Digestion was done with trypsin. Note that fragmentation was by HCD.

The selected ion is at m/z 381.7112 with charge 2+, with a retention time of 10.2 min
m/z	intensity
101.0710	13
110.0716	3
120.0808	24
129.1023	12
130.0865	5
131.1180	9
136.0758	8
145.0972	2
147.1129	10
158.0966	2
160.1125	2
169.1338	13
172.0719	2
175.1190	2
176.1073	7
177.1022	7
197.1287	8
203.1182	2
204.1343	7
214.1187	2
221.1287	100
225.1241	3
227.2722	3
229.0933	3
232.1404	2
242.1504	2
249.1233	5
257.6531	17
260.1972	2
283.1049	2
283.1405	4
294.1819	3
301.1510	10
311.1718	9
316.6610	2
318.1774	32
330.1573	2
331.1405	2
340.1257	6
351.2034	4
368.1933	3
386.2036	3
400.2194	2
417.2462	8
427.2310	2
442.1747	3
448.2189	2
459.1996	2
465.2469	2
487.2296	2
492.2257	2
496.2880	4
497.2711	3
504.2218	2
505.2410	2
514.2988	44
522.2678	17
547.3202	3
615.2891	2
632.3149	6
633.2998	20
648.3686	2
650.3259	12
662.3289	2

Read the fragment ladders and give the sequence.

Precursor record: m/z 381.7112 | charge 2+ | neutral mass 761.408 Da.

y series (read from the C-terminus; start 19.018, water plus a proton):
y1 147.1129: +128.0951 = K
y2 204.1343: +57.0214 = G
y3 318.1774: +114.0431 = N
y4 417.2462: +99.0688 = V
y5 514.2988: +97.0526 = P
Step from the last y ion to MH+: 248.12 = perhaps F + T (order unknown)

Putting the steps together: [248.12]PVNGK. This is not a full sequence.

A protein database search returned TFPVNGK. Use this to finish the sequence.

- TF: calculated 248.116, observed 248.12
The peptide's calculated mass is 761.407 Da.

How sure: near certain, 99%
Marked peaks: 120.0808 [F immonium]; 129.1023 [y1-H2O]; 130.0865 [y1-NH3]; 147.1129 [y1]; 169.1338 [internal-PV-CO]; 172.0719 [internal-NG]; 197.1287 [internal-PV]; 204.1343 [y2]; 214.1187 [internal-VN]; 221.1287 [a2]; 249.1233 [b2]; 257.6531 [y5^2]; 301.1510 [y3-NH3]; 311.1718 [internal-PVN]; 318.1774 [y3]; 368.1933 [internal-PVNG]; 400.2194 [y4-NH3]; 417.2462 [y4]; 427.2310 [b4-H2O]; 497.2711 [y5-NH3]; 514.2988 [y5]